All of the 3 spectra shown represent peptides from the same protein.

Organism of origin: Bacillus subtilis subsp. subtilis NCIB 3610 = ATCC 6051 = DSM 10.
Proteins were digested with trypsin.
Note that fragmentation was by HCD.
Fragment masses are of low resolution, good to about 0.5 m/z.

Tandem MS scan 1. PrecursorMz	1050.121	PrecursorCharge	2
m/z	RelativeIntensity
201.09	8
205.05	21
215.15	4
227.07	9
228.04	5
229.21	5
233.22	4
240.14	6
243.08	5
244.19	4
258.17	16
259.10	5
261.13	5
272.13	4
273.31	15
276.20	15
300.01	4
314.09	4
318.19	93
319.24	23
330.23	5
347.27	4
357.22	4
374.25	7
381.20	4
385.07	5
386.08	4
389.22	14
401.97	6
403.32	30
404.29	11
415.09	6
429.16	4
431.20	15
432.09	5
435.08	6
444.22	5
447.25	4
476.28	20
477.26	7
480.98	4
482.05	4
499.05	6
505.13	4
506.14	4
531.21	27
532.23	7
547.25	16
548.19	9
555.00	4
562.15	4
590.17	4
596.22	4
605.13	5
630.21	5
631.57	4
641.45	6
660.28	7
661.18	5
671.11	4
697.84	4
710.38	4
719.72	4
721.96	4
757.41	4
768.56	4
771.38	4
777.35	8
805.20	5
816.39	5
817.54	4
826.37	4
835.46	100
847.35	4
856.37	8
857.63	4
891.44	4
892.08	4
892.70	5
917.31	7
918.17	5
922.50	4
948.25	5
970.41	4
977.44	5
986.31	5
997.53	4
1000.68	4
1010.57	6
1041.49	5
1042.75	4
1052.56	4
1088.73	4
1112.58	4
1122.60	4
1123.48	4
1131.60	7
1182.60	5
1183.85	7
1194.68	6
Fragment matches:
mz,ion
276.20,y2 +EK
389.22,y3 +L
476.28,y4 +S
547.25,y5 +A
660.28,y6 +I
1182.60,y11
835.46,y15²⁺
205.05,b2 +FG
318.19,b3 +L
431.20,b4 +I
258.17,y2-H2O
1112.58,b10-H2O
403.32,a4
432.09,b4 iso1
477.26,y4 iso1
Suggested sequence: FGLIPEFIGRLPVIASLEK
Match probability: 99%

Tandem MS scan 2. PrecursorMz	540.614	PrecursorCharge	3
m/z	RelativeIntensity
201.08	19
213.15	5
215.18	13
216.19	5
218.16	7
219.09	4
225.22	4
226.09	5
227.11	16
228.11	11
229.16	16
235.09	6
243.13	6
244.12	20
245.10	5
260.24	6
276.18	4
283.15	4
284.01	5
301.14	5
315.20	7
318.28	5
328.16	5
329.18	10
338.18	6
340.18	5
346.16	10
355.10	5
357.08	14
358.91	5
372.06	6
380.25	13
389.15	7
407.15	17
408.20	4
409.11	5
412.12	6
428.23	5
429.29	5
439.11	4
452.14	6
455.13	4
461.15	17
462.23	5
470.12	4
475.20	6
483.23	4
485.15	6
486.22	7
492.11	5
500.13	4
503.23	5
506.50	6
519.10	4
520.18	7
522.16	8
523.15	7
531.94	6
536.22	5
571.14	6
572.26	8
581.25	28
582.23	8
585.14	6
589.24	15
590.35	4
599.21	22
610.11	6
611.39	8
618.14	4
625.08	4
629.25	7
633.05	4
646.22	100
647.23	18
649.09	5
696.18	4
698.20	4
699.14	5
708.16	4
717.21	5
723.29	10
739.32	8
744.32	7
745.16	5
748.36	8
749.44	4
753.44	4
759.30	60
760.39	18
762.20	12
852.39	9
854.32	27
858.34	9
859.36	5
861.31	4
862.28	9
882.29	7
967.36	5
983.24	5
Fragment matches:
mz,ion
218.16,y2 +AK
346.16,y3 +Q
461.15,y4 +D
589.24,y5 +Q
646.22,y6 +G
759.30,y7 +I
380.25,y7²⁺
858.34,y8 +V
243.13,b2 +EI
470.12,b4 +LN
599.21,b5 +E
762.20,b6 +Y
861.31,b7 +V
201.08,y2-NH3
329.18,y3-NH3
452.14,b4-H2O
581.25,b5-H2O
744.32,b6-H2O
462.23,y4 iso1
590.35,y5 iso1
647.23,y6 iso1
760.39,y7 iso1
859.36,y8 iso1
Suggested sequence: EILNEYVIGQDQAK
Match probability: 99%

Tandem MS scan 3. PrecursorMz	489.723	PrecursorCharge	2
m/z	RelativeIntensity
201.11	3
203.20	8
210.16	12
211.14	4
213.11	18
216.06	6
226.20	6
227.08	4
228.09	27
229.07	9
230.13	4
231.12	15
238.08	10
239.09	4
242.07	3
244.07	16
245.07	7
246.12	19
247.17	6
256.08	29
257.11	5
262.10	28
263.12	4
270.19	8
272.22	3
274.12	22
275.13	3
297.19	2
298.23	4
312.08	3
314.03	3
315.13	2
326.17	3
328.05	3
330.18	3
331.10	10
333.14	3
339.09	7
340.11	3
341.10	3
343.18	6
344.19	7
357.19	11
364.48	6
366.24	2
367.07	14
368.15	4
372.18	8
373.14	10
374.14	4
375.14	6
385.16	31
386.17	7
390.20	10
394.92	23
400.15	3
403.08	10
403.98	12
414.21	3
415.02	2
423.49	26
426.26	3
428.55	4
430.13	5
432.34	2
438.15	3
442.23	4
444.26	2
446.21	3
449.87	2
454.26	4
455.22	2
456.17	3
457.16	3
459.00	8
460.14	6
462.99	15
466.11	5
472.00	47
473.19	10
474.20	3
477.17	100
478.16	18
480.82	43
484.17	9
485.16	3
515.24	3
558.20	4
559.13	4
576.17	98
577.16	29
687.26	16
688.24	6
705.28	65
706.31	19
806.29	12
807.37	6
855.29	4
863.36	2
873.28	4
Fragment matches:
mz,ion
262.10,y2 +DK
390.20,y3 +Q
477.17,y4 +S
576.17,y5 +V
705.28,y6 +E
806.29,y7 +T
863.36,y8 +G
274.12,b3 +DGT
403.08,b4 +E
244.07,y2-H2O
372.18,y3-H2O
373.14,y3-NH3
558.20,y5-H2O
687.26,y6-H2O
256.08,b3-H2O
385.16,b4-H2O
484.17,b5-H2O
246.12,a3
480.82,p-H2O²⁺
386.17,b4-H2O iso1
478.16,y4 iso1
485.16,b5-H2O iso1
577.16,y5 iso1
706.31,y6 iso1
807.37,y7 iso1
Suggested sequence: DGTEVSQDK
Match probability: 99%

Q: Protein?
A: ATP-dependent Clp protease ATP-binding subunit ClpX (clpX, P50866).

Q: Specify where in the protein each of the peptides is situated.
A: EILNEYVIGQDQAK (69-82), FGLIPEFIGRLPVIASLEK (292-310), DGTEVSQDK (409-417).

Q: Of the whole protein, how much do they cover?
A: 42 of 420 amino acid residues (10%).